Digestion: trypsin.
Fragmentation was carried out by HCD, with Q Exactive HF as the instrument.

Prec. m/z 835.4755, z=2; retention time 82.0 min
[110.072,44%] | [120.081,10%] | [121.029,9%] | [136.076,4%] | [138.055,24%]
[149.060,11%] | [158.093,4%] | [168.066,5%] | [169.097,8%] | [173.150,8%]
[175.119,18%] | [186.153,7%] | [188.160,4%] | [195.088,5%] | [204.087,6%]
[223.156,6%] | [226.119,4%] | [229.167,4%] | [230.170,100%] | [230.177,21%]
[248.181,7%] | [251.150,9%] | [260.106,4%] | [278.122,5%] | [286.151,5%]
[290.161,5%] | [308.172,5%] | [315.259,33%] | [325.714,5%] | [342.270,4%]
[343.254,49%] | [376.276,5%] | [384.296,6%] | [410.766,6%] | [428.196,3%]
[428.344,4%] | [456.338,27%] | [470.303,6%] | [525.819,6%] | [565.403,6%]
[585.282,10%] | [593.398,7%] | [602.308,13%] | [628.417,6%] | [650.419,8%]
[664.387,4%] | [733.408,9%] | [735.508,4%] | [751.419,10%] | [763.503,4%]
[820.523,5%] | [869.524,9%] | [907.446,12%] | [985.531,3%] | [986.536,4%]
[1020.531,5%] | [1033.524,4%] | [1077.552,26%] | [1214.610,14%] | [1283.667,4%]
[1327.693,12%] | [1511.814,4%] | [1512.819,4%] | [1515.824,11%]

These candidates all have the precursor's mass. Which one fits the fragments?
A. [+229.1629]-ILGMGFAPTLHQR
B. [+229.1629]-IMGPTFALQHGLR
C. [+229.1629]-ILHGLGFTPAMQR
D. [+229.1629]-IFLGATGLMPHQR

Selected: C, [+229.1629]-ILHGLGFTPAMQR. In terms of matched b and y ions, the counts are 6 for A, 3 for B, 14 for C and 3 for D.

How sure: 99%
Assigned peaks:
110.072 immonium H
120.081 immonium F
158.093 y1-NH3
169.097 internal PA
175.119 y1
195.088 internal HG
223.156 internal LH-CO
230.170 tag ion
251.150 internal LH
260.106 internal MQ
286.151 y2-NH3
308.172 internal LHG
315.259 a1
343.254 b1
410.766 b6++
428.196 internal PAMQ
428.344 a2
456.338 b2
525.819 b8-H2O++
565.403 a3
585.282 y5-NH3
593.398 b3
602.308 y5
650.419 b4
735.508 a5
763.503 b5
820.523 b6
907.446 y8
1020.531 y9
1077.552 y10
1214.610 y11
1327.693 y12